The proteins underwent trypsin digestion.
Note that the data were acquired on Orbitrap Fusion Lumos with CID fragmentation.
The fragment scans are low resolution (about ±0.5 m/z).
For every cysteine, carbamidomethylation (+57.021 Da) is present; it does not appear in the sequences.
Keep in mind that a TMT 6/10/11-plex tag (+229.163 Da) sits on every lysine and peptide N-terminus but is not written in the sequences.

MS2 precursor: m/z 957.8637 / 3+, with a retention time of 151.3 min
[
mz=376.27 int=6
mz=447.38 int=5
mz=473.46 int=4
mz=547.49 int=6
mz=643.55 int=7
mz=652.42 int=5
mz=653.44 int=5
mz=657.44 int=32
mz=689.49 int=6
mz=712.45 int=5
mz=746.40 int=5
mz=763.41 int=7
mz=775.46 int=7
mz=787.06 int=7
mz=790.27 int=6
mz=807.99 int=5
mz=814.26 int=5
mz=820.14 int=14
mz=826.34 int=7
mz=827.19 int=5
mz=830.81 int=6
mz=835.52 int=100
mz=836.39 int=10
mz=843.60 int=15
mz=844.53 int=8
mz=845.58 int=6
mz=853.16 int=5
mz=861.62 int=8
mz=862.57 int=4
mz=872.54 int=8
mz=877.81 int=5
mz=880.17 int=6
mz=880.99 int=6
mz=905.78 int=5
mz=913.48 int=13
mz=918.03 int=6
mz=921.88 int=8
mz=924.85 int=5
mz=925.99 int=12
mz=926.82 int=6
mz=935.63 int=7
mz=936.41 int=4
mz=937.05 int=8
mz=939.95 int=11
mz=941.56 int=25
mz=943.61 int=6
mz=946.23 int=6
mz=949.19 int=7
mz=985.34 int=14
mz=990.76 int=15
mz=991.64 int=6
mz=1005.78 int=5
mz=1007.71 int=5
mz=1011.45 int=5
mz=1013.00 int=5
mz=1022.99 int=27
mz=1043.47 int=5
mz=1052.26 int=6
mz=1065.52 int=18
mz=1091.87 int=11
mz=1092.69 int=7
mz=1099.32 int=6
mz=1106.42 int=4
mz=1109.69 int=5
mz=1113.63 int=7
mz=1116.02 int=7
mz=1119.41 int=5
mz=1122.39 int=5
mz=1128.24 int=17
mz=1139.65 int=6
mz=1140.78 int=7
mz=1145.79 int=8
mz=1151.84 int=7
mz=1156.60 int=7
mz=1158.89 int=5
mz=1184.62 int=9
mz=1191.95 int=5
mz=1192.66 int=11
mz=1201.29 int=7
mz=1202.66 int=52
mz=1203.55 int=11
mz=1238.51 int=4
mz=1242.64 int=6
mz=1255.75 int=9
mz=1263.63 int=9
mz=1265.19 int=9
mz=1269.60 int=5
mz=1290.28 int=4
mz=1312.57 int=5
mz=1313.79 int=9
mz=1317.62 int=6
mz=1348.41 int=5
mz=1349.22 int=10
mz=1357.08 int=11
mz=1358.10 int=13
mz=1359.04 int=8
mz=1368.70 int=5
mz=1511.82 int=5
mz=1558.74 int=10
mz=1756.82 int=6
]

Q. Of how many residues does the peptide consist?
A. It contains 20 residues.

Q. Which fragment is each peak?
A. 376.27 = y1 +K | 689.49 = y4 +EAL | 861.62 = y6 +GD | 990.76 = y7 +E | 1202.66 = y9 +PD | 1317.62 = y10 +D | 1558.74 = y13 +PGS | 1265.19 = y19^2+ | 712.45 = b4 | 843.60 = b5 +M | 1313.79 = b7 +LK | 657.44 = b7^2+ | 835.52 = b11^2+ | 941.56 = b13^2+ +PD | 1184.62 = y9-H2O | 844.53 = b5 iso1 | 862.57 = y6 iso1 | 991.64 = y7 iso1 | 1203.55 = y9 iso1

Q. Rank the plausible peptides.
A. LLQQMLKPGSDPDEGDEALK
Match probability: 0.99

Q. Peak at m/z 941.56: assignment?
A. m/z 941.56 = b13^2+; the first 13 residues (LLQQMLKPGSDPD), charge 2+.

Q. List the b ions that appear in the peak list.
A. b4, b5, b7, b11 and b13.

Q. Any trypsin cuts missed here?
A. Zero.